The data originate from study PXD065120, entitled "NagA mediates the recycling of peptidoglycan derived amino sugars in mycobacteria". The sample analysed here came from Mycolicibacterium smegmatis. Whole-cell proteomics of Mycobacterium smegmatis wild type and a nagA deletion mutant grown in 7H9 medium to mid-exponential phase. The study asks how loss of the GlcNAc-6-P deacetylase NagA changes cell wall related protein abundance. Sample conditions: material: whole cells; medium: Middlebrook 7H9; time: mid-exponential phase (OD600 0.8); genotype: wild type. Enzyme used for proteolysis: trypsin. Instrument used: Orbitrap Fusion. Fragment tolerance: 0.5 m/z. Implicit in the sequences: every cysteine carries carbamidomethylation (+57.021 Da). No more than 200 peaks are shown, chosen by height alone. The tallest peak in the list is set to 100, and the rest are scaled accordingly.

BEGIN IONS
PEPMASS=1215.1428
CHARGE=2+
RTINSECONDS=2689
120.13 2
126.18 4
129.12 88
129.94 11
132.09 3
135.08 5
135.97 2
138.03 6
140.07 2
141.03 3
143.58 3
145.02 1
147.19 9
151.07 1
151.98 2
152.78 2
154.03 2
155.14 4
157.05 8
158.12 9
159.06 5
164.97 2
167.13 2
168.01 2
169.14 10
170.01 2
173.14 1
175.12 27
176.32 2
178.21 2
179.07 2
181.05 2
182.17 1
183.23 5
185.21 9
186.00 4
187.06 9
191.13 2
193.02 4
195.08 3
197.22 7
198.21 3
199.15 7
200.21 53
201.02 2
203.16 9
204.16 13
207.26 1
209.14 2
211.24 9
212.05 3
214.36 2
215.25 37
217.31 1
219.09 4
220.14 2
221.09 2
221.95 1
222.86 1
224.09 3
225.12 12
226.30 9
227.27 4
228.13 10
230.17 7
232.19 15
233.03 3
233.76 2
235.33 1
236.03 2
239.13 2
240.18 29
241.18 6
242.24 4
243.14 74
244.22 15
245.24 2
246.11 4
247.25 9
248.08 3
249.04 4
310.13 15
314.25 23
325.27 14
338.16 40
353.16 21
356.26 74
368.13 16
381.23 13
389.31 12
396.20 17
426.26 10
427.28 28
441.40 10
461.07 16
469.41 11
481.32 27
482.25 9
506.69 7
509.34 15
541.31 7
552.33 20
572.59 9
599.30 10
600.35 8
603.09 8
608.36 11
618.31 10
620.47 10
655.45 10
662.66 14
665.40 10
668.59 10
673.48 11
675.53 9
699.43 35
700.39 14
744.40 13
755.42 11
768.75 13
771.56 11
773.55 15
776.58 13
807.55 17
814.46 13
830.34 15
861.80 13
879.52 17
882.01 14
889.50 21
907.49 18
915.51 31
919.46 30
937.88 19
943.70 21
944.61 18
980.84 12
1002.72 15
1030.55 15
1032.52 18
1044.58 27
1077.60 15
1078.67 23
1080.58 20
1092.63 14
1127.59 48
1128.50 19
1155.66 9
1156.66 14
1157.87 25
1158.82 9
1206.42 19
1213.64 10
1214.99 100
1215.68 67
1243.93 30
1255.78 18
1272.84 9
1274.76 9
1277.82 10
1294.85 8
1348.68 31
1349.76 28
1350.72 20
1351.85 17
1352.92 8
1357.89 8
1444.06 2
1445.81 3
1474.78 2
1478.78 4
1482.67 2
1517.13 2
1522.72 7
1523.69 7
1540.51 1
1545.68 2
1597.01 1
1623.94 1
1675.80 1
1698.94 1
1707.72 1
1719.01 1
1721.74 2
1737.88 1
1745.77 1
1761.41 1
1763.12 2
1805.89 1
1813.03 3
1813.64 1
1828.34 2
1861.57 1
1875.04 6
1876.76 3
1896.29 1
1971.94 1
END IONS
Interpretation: EILAKPAALPAVQPDTDTHASAGR - 99%
Molecular formula: C105H173N31O35
Matched intensity: 27%
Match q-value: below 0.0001
Residues whose order the peaks leave open: E1-I2, P6-L9, P10-Q13, T18-A22
Annotated peaks:
157.05,y1-H2O
158.12,y1-NH3
175.12,y1
215.25,a2
225.12,b2-H2O
232.19,y2
243.14,b2
338.16,b3-H2O
356.26,b3
427.28,b4
699.43,y7
700.39,y7 M+1
776.58,b8-H2O
814.46,y8
879.52,a9
889.50,b9-H2O or y18^2
907.49,b9 or b18-H2O^2
915.51,y9
1030.55,y10
1127.59,y11
1128.50,y11 M+1
1156.66,b12-H2O
1206.42,precursor-H2O^2
1522.72,y15
1523.69,y15 M+1
1875.04,y19